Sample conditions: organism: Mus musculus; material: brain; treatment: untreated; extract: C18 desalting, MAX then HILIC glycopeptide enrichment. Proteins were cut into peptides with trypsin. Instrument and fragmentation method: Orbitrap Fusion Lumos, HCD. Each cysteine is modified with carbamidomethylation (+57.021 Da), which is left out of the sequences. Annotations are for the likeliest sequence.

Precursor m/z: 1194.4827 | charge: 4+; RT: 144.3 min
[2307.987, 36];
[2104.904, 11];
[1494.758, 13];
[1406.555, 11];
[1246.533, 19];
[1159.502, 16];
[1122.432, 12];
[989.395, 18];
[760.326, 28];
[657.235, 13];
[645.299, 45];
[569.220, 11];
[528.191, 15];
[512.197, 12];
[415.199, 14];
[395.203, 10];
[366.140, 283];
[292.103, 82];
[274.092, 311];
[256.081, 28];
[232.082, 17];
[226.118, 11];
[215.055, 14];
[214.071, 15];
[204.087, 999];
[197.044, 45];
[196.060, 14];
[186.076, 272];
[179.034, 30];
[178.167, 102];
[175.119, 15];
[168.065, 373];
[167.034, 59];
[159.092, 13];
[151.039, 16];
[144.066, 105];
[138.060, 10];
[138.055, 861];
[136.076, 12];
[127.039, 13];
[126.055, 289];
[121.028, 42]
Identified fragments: [(136.076, "Y immonium"), (138.055, "HexNAc fragment"), (144.066, "HexNAc fragment"), (159.092, "W immonium"), (168.065, "HexNAc-2H2O"), (175.119, "y1"), (186.076, "HexNAc-H2O"), (204.087, "HexNAc"), (274.092, "NeuAc-H2O"), (292.103, "NeuAc"), (366.140, "HexHexNAc"), (395.203, "y3"), (415.199, "b3"), (512.197, "HexHexNAcFuc"), (528.191, "Hex2HexNAc"), (645.299, "y5"), (657.235, "HexHexNAcNeuAc"), (760.326, "y6"), (989.395, "y8"), (1159.502, "y10"), (1246.533, "y11"), (1406.555, "y12"), (2104.904, "Y0"), (2307.987, "Y1")]
Possible identities:
1. LDWLGN(HexNAc7Hex5Fuc1NeuAc1)CSGLNDDSYGYR via the M+1 peak (confidence 90%)
Molecular formula: C193H297N33O104S; Calculated monoisotopic mass: 4772.8687 Da; Share of listed intensity explained: 83%; Bonds covered: 9 of 17; Protein: Sodium/potassium-transporting ATPase subunit beta-1 (Atp1b1, P14094); Residues: 153-170; Organism: Mus musculus; Neutral mass: 4773.902 Da (M+1 peak); Order not fixed by the main ion series: L1-W3, L4-N6, G9-L10, N11-D12, S14-Y15, G16-Y17